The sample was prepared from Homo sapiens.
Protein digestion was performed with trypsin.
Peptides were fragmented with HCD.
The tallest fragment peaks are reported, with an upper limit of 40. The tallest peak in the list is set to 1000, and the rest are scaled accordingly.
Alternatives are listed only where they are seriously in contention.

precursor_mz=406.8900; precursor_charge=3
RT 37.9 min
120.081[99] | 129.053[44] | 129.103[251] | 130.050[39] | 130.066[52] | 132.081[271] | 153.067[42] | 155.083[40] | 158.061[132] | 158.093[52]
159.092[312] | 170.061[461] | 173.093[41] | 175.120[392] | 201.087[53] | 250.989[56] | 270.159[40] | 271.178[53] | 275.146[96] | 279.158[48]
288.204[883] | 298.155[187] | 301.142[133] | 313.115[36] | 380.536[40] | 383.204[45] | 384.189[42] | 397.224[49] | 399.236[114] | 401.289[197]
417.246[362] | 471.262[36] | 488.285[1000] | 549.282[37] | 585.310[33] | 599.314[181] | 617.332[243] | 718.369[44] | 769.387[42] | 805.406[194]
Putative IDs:
1. WKVSTEAELR [0.99]
Modified residues: none; Elemental formula: C54H87N15O17; Theoretical neutral mass: 1217.6404 Da; Precursor error: +6.3 ppm; Matched intensity: 65%; Bonds covered: 8 of 9; Source protein: Synaptonemal complex protein 1 (SYCP1, Q15431); Taxon: Homo sapiens; Measured neutral mass: 1217.648 Da; Residues the ladder does not order: W1-K2
Fragment ions:
- 175.120: y(1)
- 288.204: y(2)
- 417.246: y(3)
- 488.285: y(4)
- 617.332: y(5)
- 718.369: y(6)
- 805.406: y(7)
- 158.093: b(2)²⁺
- 271.178: y(2)-NH3
- 399.236: y(3)-H2O
- 471.262: y(4)-NH3
- 599.314: y(5)-H2O
- 298.155: b(2)-NH3
- 397.224: b(3)-NH3
- 585.310: b(5)-NH3
- 173.093: int EA-CO
- 201.087: int EA
- 159.092: imm. W